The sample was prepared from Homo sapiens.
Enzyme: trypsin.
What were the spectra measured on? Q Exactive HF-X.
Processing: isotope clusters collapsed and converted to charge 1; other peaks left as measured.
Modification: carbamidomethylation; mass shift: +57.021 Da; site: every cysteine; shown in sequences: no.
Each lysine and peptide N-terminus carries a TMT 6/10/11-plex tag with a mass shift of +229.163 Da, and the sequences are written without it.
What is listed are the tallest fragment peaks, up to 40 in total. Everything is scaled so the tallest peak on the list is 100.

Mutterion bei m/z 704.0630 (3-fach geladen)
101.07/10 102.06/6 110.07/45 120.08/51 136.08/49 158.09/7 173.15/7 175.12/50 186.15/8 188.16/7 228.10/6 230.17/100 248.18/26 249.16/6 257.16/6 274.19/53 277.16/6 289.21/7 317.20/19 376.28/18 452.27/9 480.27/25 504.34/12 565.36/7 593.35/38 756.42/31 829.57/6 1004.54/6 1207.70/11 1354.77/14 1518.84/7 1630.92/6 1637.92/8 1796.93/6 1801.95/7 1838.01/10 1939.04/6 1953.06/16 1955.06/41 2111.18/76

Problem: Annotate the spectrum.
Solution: [(175.12, "y_1 +R"), (274.19, "y_2 +V"), (1207.70, "y_8"), (1354.77, "y_9 +F"), (1630.92, "y_11 +LY"), (317.20, "b_1 +S"), (480.27, "b_2 +Y"), (593.35, "b_3 +L"), (756.42, "b_4 +Y"), (1004.54, "b_6 +FT"), (158.09, "y_1-17"), (257.16, "y_2-17"), (289.21, "a_1"), (452.27, "a_2"), (565.36, "a_3"), (249.16, "internal-YL-28"), (277.16, "internal-YL"), (101.07, "Q immonium"), (102.06, "E immonium"), (120.08, "F immonium"), (136.08, "Y immonium"), (230.17, "intact tag")]

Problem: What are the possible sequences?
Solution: SYLYFTQFKAEVR (confidence 99%)

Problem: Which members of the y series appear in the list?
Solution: y1, y2, y8, y9 and y11.

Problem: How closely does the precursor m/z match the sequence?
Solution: The theoretical m/z is 704.0628, which gives an error of +0.3 ppm.

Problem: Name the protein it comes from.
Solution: Myeloid-derived growth factor (MYDGF, Q969H8), residues 101 to 113.